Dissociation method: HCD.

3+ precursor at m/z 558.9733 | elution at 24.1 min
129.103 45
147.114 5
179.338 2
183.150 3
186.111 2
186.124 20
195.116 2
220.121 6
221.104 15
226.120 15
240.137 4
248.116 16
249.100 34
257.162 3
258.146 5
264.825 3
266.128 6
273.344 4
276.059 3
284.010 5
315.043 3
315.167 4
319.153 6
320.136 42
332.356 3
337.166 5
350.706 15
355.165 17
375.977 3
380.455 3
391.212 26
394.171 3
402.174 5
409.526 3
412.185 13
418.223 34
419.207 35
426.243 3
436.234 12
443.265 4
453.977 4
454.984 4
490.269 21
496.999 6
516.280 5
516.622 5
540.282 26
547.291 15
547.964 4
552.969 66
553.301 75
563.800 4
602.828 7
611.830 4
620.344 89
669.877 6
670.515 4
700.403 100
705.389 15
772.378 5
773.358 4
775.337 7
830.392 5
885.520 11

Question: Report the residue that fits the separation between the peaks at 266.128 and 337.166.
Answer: They sit 71.038 apart, and that matches alanine (A) (residue mass 71.037).

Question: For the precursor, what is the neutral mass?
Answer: 1673.898 Da, the result of (m/z minus 1.00728) times 3.

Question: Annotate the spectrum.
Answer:
m/z 147.11: y1
m/z 195.12: y3^2
m/z 490.27: y4
m/z 700.40: y6
m/z 350.71: y6^2
m/z 885.52: y8
m/z 443.27: y8^2
m/z 620.34: y11^2
m/z 669.88: y12^2
m/z 705.39: y13^2
m/z 266.13: b2
m/z 337.17: b3
m/z 436.23: b4
m/z 129.10: y1-H2O
m/z 257.16: y2-H2O
m/z 258.15: y2-NH3
m/z 611.83: y11-NH3^2
m/z 248.12: b2-H2O
m/z 249.10: b2-NH3
m/z 319.15: b3-H2O
m/z 320.14: b3-NH3
m/z 418.22: b4-H2O
m/z 419.21: b4-NH3
m/z 772.38: b7-H2O
m/z 773.36: b7-NH3
m/z 830.39: b8-NH3
m/z 552.97: parent-H2O^3
m/z 553.30: parent-NH3^3
m/z 186.12: int(GK)
m/z 226.12: int(PQ)
m/z 315.17: int(EGK)
m/z 355.17: int(PQE)
m/z 412.19: int(PQEG)
m/z 540.28: int(PQEGK)

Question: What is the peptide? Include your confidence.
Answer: QHAVPQEGKPITNQK
ID confidence: very high, 99%
Also possible: none found

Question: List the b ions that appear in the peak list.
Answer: b2, b3 and b4.

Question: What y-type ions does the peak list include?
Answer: y1, y3, y4, y6, y8, y11, y12 and y13.